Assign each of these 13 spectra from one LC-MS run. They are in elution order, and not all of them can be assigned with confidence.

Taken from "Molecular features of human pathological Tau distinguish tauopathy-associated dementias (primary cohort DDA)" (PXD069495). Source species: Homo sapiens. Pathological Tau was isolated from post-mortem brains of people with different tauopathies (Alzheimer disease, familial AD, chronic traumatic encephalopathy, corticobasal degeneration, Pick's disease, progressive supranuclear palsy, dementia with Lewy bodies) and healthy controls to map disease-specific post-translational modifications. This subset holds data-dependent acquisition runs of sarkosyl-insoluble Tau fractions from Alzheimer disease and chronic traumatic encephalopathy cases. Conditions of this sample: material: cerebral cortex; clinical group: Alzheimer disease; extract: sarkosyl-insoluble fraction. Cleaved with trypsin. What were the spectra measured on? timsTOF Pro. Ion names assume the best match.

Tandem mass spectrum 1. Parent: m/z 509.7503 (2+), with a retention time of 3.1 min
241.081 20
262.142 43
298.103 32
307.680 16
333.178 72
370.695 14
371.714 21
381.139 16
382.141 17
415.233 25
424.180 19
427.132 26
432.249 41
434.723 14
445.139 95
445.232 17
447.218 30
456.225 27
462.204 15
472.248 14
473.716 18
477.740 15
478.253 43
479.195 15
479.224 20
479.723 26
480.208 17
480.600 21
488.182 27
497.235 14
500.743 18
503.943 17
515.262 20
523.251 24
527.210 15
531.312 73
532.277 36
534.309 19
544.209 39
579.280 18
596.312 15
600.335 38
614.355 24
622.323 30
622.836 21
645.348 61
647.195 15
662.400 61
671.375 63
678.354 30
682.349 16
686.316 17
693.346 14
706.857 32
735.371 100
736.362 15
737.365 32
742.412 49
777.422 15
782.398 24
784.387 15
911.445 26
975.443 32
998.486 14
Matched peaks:
mz,ion
262.142,y2 +DK
333.178,y3 +A
432.249,y4 +V
531.312,y5 +V
678.354,y6 +M(ox)
735.371,y7 +G
488.182,b5
686.316,b7 +VV
614.355,y6-CH4SO
671.375,y7-CH4SO
424.180,b5-CH4SO
523.251,b6-CH4SO
622.323,b7-CH4SO
500.743,precursor-H2O^2
Putative peptide: AT(-h2o)EGM(ox)VVADK (toss-up, 60%); else ATE(-h2o)GM(ox)VVADK (long shot, 25%)

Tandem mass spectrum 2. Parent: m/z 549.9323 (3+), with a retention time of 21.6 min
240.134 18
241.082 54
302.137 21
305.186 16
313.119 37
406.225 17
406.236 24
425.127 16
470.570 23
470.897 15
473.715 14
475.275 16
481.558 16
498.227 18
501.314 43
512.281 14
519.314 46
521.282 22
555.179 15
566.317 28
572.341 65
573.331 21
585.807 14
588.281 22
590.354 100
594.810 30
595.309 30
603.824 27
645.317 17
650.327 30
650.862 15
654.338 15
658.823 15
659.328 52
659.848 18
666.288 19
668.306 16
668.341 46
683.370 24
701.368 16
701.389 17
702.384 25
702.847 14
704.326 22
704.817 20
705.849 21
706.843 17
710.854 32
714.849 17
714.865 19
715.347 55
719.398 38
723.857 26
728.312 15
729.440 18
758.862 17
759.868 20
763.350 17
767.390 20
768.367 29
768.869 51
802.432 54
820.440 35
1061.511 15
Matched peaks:
mz,ion
305.186,y3 +SAK
406.225,y4 +T
519.314,y5 +L
590.354,y6 +A
719.398,y7 +E
802.432,y8 +T(-h2o)
594.810,y11^2 +EEK
659.328,y12^2 +E
572.341,y6-H2O
573.331,y6-NH3
701.389,y7-H2O
521.282,y10-H2O^2
585.807,y11-H2O^2
650.327,y12-H2O^2
714.849,y13-NH3^2
313.119,b3-H2O
595.309,y11^2 isotope
Putative peptide: DSQEEEKT(-h2o)EALTSAK (long shot, 25%); else DSQEE(-h2o)EKTEALTSAK (long shot, 20%); else DSQEEE(-h2o)KTEALTSAK (long shot, 20%); else DSQE(-h2o)EEKTEALTSAK (long shot, 5%)

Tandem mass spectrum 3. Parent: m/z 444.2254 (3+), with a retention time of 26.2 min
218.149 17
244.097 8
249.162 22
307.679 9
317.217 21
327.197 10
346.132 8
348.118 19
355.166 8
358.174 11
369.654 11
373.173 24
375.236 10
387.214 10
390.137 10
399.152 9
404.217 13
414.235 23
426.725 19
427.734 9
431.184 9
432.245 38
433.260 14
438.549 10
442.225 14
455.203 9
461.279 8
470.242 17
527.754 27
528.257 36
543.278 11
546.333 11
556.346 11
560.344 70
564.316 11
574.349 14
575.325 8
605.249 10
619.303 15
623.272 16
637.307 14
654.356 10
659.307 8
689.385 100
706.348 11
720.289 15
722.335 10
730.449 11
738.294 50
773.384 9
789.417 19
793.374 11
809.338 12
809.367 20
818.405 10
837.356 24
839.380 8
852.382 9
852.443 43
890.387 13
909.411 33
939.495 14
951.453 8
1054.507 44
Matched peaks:
mz,ion
218.149,y2 +AK
317.217,y3 +V
432.245,y4 +D
560.344,y5 +K
689.385,y6 +E
852.443,y7 +Y
426.725,y7^2
939.495,y8 +S
470.242,y8^2
1054.507,y9 +D
527.754,y9^2
414.235,y4-H2O
249.162,a2
438.549,precursor-NH3^3
373.173,internal EKD
528.257,y9^2 isotope
Putative peptide: YIDSYEKDVAK (near certain, 99%)

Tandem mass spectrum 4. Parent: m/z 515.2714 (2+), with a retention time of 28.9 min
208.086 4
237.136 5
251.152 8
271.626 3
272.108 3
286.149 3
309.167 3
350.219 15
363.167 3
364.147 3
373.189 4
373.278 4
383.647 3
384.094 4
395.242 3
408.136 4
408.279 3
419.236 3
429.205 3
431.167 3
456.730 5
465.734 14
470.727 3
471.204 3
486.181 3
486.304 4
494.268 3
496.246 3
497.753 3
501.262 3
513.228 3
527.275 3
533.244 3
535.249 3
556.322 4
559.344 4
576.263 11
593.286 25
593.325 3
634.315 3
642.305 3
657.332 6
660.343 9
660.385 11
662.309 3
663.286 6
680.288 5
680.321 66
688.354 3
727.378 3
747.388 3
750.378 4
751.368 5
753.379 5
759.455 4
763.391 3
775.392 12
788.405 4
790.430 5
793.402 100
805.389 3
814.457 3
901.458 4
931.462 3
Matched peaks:
mz,ion
593.286,y4
680.321,y5 +S
793.402,y6 +L
465.734,y7^2 +H
237.136,b2 +VH
350.219,b3 +L
576.263,y4-NH3
662.309,y5-H2O
663.286,y5-NH3
775.392,y6-H2O
456.730,y7-H2O^2
419.236,b4-H2O
251.152,internal HL
272.108,internal PC(pam)
Putative peptide: VHLSPC(pam)FR (near certain, 98%)

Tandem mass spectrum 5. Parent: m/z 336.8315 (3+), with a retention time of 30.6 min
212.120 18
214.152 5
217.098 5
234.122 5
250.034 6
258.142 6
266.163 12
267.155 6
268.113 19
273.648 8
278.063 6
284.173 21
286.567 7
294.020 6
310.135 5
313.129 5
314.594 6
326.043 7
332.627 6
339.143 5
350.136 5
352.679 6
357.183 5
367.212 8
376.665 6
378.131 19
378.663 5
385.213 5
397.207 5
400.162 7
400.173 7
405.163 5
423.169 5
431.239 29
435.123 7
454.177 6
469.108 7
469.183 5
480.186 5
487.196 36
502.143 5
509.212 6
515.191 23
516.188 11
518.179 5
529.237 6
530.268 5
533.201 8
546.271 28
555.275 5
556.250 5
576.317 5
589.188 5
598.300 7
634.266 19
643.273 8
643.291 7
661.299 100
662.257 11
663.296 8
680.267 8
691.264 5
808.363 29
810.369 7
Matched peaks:
mz,ion
284.173,y2 +HK
431.239,y3 +F
546.271,y4 +D
661.299,y5 +D
808.363,y6 +F
266.163,y2-H2O
643.291,y5-H2O
378.131,internal FDD
400.162,internal DFH
515.191,internal DDFH
Putative peptide: VTFDDFHK (near certain, 99%)

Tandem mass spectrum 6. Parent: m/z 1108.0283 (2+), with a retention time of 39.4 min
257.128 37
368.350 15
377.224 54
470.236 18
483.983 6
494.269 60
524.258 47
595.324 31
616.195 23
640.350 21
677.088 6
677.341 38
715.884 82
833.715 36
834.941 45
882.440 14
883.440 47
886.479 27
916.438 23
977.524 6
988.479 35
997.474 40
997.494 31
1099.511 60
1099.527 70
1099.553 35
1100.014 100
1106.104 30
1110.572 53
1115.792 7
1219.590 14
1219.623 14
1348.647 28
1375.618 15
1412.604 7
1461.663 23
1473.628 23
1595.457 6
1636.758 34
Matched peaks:
mz,ion
886.479,y8
1461.663,y13
257.128,b3 +GAQ
470.236,b5 +VN
640.350,b7 +AV
882.440,b9 +NQ
997.474,b10 +N(deam)
1099.511,precursor-NH3^2
1100.014,precursor-NH3^2 isotope
Putative peptide: GAQVNAVNQN(deam)GC(pam)TPLHYAASK (toss-up, 50%)

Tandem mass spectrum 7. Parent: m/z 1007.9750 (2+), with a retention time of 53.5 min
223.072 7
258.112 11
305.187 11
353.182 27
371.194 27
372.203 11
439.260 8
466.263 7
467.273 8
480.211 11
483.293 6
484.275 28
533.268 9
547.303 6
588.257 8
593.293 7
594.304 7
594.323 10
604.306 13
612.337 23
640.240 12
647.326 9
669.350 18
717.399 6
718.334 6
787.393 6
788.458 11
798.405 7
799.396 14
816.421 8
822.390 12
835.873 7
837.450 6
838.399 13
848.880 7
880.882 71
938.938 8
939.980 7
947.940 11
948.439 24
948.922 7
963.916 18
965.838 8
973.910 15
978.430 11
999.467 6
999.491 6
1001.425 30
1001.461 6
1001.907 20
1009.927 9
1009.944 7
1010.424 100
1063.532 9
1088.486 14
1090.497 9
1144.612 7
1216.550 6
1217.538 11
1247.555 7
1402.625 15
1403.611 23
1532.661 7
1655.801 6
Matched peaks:
mz,ion
480.211,y4
593.293,y5 +L
838.399,y8 +SSA
1001.461,y9 +Y
1088.486,y10 +S
1216.550,y11 +Q
1402.625,y13 +GE
822.390,y15^2 +LQ
258.112,b2 +EQ
371.194,b3 +I
484.275,b4 +L
612.337,b5 +Q
669.350,b6 +G
798.405,b7 +E
353.182,b3-H2O
466.263,b4-H2O
594.323,b5-H2O
483.293,internal QILQ
Putative peptide: EQILQGEQSYSSALEGM(ox)K at M+1 (likely, 75%); else EQILQGEQ(deam)SYSSALEGM(ox)K (long shot, 10%)

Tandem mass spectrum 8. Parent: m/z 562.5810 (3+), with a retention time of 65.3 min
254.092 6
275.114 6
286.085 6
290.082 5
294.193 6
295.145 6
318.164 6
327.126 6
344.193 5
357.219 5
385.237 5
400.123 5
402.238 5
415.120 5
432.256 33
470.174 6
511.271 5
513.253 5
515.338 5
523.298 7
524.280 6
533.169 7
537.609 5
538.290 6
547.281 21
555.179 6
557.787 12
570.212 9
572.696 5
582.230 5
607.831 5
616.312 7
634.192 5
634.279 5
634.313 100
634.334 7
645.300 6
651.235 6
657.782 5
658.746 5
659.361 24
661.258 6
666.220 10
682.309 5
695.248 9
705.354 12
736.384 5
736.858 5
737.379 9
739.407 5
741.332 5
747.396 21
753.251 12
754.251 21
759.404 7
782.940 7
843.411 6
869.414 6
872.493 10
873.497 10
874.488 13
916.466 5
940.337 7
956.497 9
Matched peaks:
mz,ion
432.256,y4
547.281,y5 +D
634.313,y6 +S
747.396,y7 +L
533.169,b4
753.251,b6 +YG
344.193,y3-NH3
616.312,y6-H2O
400.123,b3-H2O
Putative peptide: DQC(pam)DYGWLSDASVR (very likely, 90%)

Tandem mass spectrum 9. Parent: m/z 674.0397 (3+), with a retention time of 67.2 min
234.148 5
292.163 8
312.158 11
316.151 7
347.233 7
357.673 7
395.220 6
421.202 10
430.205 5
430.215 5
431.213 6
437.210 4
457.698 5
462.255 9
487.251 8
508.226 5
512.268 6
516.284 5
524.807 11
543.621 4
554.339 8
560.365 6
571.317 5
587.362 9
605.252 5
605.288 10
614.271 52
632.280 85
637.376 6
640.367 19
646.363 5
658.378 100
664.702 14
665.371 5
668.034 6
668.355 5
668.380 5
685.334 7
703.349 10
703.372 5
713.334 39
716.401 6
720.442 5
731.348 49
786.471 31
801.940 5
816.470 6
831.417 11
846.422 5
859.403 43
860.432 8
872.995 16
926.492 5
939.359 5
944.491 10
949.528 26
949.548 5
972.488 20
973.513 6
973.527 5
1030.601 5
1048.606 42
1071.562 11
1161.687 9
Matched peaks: nothing assigned
Putative peptide: none found

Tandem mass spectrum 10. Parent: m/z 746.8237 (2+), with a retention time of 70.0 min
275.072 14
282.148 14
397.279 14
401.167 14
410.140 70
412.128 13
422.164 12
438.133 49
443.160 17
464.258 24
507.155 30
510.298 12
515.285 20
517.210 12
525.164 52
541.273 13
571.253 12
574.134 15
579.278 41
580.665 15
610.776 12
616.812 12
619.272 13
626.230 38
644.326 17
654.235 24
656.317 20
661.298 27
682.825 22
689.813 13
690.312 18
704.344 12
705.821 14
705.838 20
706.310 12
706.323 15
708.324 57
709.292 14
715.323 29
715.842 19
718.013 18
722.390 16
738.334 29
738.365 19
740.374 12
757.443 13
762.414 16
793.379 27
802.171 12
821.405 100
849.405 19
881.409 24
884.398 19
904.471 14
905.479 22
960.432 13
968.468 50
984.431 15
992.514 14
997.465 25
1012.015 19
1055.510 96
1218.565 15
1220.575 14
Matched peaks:
mz,ion
464.258,y4
579.278,y5 +D
708.324,y6 +E
821.405,y7 +L
968.468,y8 +F
1055.510,y9 +S
1218.565,y10 +Y
275.072,b2 +(fo)-DM
438.133,b3 +Y
525.164,b4 +S
515.285,y5-CH4SO
644.326,y6-CH4SO
690.312,y6-H2O
904.471,y8-CH4SO
507.155,b4-H2O
654.235,b5-H2O
410.140,a3
Putative peptide: (fo)-DMYSFLEDM(ox)GLK (very likely, 90%)

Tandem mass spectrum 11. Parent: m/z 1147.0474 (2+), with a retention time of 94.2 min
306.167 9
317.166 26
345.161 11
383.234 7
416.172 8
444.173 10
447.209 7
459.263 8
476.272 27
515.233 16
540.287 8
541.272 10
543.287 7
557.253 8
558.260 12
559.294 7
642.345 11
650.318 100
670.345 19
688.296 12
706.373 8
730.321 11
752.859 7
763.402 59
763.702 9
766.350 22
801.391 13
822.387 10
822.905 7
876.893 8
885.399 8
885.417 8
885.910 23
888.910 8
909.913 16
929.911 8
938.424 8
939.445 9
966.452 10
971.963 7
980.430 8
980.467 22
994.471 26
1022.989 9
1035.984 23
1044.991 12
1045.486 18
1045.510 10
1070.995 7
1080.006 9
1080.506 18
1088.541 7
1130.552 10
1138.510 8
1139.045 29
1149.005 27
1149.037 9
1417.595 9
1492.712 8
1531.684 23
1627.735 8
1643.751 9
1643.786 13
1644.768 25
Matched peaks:
mz,ion
306.167,y3 +TSV
476.272,y5 +GI
650.318,y6 +C(pam)
763.402,y7 +I
1492.712,y13
444.173,b4
557.253,b5 +L
670.345,b6 +L
801.391,b7 +M
1417.595,b12
1643.786,b14 +II
822.387,b14^2
994.471,b17^2 +C(pam)GI
1044.991,b18^2 +T
1088.541,y10-NH3
1045.510,y18-NH3^2
1035.984,b18-H2O^2
1080.006,b19-NH3^2
642.345,a6
345.161,internal IC(pam)G
1045.486,b18^2 isotope
1080.506,b19-NH3^2 isotope
Putative peptide: ADQELLMYSHDNIIC(pam)GITSV (near certain, 99%)

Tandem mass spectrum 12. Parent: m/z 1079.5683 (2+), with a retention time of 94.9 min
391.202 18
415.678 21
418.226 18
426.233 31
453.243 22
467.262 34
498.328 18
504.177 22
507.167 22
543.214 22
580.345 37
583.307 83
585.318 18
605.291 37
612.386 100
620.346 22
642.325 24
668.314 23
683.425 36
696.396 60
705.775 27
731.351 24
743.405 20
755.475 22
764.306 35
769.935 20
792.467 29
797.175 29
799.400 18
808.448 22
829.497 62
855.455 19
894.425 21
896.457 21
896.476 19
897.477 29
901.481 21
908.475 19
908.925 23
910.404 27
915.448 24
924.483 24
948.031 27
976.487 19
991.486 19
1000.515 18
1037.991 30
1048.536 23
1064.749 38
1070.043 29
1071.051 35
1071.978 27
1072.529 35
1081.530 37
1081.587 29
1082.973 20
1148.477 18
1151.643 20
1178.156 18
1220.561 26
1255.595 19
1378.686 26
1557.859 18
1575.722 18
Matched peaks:
mz,ion
612.386,y5
683.425,y6 +A
1151.643,y11
731.351,b6
1071.051,precursor-NH3^2
Putative peptide: C(triox)LPQIQLYGPTNVAPIINR (long shot, 35%)

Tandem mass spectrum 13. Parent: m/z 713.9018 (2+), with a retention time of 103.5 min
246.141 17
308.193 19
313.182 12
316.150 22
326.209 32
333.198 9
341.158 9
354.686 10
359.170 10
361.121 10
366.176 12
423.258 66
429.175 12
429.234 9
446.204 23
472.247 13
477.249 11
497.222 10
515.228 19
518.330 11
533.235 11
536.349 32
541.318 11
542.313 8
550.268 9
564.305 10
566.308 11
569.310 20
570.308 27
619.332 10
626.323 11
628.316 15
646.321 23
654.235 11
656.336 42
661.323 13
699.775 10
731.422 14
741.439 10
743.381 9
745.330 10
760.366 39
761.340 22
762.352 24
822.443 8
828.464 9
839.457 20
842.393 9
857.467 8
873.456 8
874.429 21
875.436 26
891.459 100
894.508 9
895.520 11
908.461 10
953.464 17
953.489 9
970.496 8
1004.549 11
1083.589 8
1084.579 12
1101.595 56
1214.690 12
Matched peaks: nothing assigned
Putative peptide: unassigned